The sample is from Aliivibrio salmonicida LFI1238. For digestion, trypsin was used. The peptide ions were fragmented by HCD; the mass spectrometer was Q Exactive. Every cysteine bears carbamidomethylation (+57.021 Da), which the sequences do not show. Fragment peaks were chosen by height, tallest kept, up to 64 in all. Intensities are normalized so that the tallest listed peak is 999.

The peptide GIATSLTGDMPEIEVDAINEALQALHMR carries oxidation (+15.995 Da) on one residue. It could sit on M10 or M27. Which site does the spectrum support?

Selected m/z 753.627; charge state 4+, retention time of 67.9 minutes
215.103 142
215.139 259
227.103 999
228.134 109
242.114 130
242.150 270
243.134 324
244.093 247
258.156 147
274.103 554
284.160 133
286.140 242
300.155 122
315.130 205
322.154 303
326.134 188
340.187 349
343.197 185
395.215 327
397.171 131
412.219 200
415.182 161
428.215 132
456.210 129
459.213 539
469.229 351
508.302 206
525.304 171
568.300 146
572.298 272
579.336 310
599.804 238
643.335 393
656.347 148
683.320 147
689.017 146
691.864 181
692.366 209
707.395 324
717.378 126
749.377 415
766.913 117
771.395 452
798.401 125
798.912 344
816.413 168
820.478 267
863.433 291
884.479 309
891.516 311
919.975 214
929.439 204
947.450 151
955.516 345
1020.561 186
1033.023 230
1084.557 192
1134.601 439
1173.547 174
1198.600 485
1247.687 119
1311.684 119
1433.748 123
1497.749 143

Evidence: y3 at 459.213, y6 at 771.395 and y10 at 1198.600. Fits M27. Does not fit M10. With the modification at M27, the peptide reads GIATSLTGDMPEIEVDAINEALQALHM[Oxidation]R.

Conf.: very high, 99%
Interpreted peaks: 227.10 is internal PE, 274.10 is internal TGD, 459.21 is y3, 1198.60 is y10, 771.40 is y6, 1134.60 is y10-CH4SO, 749.38 is y13++, 643.34 is y5, 469.23 is internal PEIE, 340.19 is internal PEI, 955.52 is y8, 798.91 is y14++, 395.22 is y3-CH4SO, 243.13 is internal EI, 707.40 is y6-CH4SO, 891.52 is y8-CH4SO, 579.34 is y5-CH4SO, 884.48 is y7, 322.15 is y2, 863.43 is y15++, 572.30 is y4, 242.15 is b3, 820.48 is y7-CH4SO, 215.14 is internal LT, 244.09 is internal NE, 286.14 is internal VDA, 599.80 is y10++, 1033.02 is y18++, 919.98 is y16++, 692.37 is y12++ iso1, 508.30 is y4-CH4SO, 315.13 is internal NEA, 929.44 is b10-H2O, 412.22 is b5-H2O, 1084.56 is y9, 1020.56 is y9-CH4SO, 343.20 is b4, 691.86 is y12++, 1173.55 is b12, 525.30 is b6-H2O, 816.41 is b9, 415.18 is internal EVDA, 947.45 is b10, 656.35 is y11++, 683.32 is internal PEIEVD, 258.16 is y2-CH4SO, 689.02 is y18+++, 568.30 is internal PEIEV, 1497.75 is y13, 215.10 is internal VD, 428.22 is internal AINE, 717.38 is y13-CH4SO++, 798.40 is b9-H2O, 1433.75 is y13-CH4SO, 300.16 is internal DAI, 1247.69 is y11-CH4SO, 1311.68 is y11, 766.91 is y14-CH4SO++, 228.13 is internal IN